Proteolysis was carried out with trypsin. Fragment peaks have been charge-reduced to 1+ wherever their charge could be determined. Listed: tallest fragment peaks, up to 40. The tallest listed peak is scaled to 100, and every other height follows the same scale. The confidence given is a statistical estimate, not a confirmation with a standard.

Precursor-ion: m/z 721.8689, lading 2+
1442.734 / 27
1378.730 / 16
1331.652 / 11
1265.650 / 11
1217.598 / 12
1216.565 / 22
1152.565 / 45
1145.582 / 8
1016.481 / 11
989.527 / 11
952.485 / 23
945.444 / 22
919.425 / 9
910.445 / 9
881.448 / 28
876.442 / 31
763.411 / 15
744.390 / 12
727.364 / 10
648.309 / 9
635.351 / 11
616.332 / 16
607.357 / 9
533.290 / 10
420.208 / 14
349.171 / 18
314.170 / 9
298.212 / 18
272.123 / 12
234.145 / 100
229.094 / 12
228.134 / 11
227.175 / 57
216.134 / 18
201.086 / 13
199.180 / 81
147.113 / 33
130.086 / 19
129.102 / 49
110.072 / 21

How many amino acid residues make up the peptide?
It has 13 residues.

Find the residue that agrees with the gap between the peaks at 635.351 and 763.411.
Delta = 128.060; match: glutamine (Q) (residue mass 128.059).

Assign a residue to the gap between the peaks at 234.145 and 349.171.
The gap comes to 115.026. The residue that fits is aspartate (D), residue mass 115.027.

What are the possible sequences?
LLAEAHQM[Oxidation]LADSK
ID confidence: almost certain, 99%
Competing matches: n/a

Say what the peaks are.
m/z 147.113: y(1)
m/z 234.145: y(2)
m/z 349.171: y(3)
m/z 420.208: y(4)
m/z 533.290: y(5)
m/z 945.444: y(8)
m/z 1016.481: y(9)
m/z 1216.565: y(11)
m/z 227.175: b(2)
m/z 298.212: b(3)
m/z 635.351: b(6)
m/z 763.411: b(7)
m/z 910.445: b(8)
m/z 129.102: y(1)-H2O
m/z 130.086: y(1)-NH3
m/z 216.134: y(2)-H2O
m/z 616.332: y(6)-CH4SO
m/z 744.390: y(7)-CH4SO
m/z 881.448: y(8)-CH4SO
m/z 952.485: y(9)-CH4SO
m/z 1152.565: y(11)-CH4SO
m/z 1265.650: y(12)-CH4SO
m/z 199.180: a(2)
m/z 607.357: a(6)
m/z 1442.734: parent
m/z 201.086: internal AE
m/z 272.123: internal AEA
m/z 314.170: internal LAE
m/z 110.072: imm H

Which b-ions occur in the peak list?
b2, b3, b6, b7 and b8.